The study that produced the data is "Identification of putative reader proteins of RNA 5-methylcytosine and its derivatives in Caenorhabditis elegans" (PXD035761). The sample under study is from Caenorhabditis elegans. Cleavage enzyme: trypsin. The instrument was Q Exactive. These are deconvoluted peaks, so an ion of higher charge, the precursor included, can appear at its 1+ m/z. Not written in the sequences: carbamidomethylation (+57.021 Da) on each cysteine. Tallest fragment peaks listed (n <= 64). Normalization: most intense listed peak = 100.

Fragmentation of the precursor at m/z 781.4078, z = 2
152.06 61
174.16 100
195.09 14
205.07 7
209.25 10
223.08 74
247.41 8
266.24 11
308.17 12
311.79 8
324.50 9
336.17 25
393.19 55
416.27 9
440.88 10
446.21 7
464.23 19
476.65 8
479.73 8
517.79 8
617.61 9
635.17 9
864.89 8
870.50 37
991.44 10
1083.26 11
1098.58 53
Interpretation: [+27.9949]-GHIGAPMPGDVLELK
Confidence: 35%
Fragment matches:
  223.08 b2
  393.19 b4
  1098.58 y10
  870.50 y8
  336.17 b3
  464.23 b5
  195.09 a2
  308.17 a3
  446.21 b5-H2O
  205.07 b2-H2O